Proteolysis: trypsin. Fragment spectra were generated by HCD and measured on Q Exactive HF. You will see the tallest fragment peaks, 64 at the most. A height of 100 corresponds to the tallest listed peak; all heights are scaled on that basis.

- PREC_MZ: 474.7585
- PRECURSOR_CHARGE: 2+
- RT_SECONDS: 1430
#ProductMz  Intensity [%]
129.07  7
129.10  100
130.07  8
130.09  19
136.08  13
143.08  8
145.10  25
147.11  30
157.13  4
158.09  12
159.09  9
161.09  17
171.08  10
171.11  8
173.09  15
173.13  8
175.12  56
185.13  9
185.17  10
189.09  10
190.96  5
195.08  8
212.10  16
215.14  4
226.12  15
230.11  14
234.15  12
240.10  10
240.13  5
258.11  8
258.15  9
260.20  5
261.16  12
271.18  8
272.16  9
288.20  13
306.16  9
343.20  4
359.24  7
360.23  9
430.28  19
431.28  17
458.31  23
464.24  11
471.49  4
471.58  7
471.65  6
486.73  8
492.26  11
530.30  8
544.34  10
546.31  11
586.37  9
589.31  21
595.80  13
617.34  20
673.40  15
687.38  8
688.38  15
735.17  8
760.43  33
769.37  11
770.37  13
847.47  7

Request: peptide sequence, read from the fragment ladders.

Charge 2+ and m/z 474.7585 put the neutral mass of the precursor at 947.502 Da.

Start at 19.018 (water plus a proton) and follow the y series from the C-terminus:
y1 175.12: +156.10 = R
y2 288.20: +113.08 = L/I
y4 458.31: +170.11 = perhaps A + V, or G + L/I (order unknown)
y5 586.37: +128.06 = Q
y6 673.40: +87.03 = S
y7 760.43: +87.03 = S
y8 847.47: +87.04 = S
Last y ion to MH+: 101.04 = T

Sequence with mass gaps: TSSSQ<gap 170.11>LR. Read L as L or I.

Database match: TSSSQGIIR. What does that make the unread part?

170.11: GI, 170.106 by calculation
Peptide mass: 947.504 Da (calculated).

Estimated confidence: very high, 99%
Matched peaks:
- 175.12: y1
- 288.20: y2
- 458.31: y4
- 586.37: y5
- 673.40: y6
- 760.43: y7
- 847.47: y8
- 189.09: b2
- 158.09: y1-NH3
- 271.18: y2-NH3
- 171.08: b2-H2O
- 258.11: b3-H2O
- 161.09: a2